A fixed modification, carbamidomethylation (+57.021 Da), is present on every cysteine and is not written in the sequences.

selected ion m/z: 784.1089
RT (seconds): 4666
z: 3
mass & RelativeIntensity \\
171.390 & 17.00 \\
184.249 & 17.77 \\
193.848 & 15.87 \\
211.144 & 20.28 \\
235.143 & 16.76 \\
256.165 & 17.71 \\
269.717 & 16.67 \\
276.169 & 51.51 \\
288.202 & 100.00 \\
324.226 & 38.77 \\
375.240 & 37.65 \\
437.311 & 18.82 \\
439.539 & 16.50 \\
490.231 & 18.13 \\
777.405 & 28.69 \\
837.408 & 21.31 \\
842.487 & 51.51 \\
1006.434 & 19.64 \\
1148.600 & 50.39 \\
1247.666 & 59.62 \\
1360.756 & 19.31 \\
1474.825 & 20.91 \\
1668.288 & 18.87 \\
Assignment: FKVYEPLLIVGADKFAGVDIR
P(correct): 0.90
Chemical formula: C112H176N26O29
Precursor mass error: -2.0 ppm
Matched intensity: 65%
Protein's organism: Aspergillus brasiliensis
Neutral mass: 2349.305 Da
Stretches of unproven order: F1-K2, Y4-E5, P6-L8, G11-D19, I20-R21
Fragment ions:
ion	m/z
int(PL)	211.144
b2	276.169
y2	288.202
int(PLL)	324.226
b3	375.240
int(PLLI)	437.311
y16^2+	842.487
y11	1148.600
y12	1247.666
y13	1360.756

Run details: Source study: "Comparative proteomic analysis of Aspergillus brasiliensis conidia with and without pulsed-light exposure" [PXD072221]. Taxon: Aspergillus brasiliensis CBS 101740. Proteins were digested with trypsin. The instrument in this experiment was Q Exactive HF.